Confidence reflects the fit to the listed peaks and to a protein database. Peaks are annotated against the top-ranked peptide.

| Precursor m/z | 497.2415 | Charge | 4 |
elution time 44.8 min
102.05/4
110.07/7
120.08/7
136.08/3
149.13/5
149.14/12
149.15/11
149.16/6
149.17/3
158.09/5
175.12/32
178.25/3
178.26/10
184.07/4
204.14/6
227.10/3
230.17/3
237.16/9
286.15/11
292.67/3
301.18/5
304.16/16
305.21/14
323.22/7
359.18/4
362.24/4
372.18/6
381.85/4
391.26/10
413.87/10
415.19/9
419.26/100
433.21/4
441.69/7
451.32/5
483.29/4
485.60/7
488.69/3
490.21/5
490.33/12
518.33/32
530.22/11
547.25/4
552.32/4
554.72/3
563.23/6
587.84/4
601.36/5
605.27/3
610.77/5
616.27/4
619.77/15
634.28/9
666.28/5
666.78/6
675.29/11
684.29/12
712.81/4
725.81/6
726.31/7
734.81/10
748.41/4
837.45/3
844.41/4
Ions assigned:
| m/z | ion |
|---|---|
| 102.05 | immonium E |
| 158.09 | y1-NH3 |
| 175.12 | y1 |
| 286.15 | y2-H2O |
| 304.16 | y2 |
| 305.21 | tag ion |
| 391.26 | a1 |
| 415.19 | y3-H2O |
| 419.26 | b1 |
| 433.21 | y3 |
| 490.33 | a2 |
| 518.33 | b2 |
| 530.22 | y4-NH3 |
| 547.25 | y4 |
| 554.72 | y9-NH3++ |
| 563.23 | y9++ |
| 601.36 | b3-H2O |
| 610.77 | y10-H2O++ |
| 616.27 | y5-H2O |
| 619.77 | y10++ |
| 634.28 | y5 |
| 675.29 | y11-H2O++ |
| 684.29 | y11++ |
| 725.81 | y12-H2O++ |
| 726.31 | y12-NH3++ |
| 734.81 | y12++ |
| 748.41 | b4 |
| 844.41 | y7 |
Peptide call: (tmtpro)-NVTELNEPLSNEER with a calcium ion in place of two protons (+37.947 Da) (unlocalised) [high]
Protein match: 14-3-3 protein gamma (Ywhag, P61982)
Precursor neutral mass: 1984.937 Da

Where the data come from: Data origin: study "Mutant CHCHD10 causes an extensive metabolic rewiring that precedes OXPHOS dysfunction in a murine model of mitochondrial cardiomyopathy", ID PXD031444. Origin (species): Mus musculus. The study asks how mutant CHCHD10 drives metabolic rewiring and the mitochondrial integrated stress response in the heart before bioenergetic failure. Heart tissue from CHCHD10 knock-in mutant mice and wild-type controls was profiled by proteomics. Experimental condition: material: heart. The digest was prepared with trypsin. How were the spectra acquired? On Orbitrap Fusion Lumos, using HCD.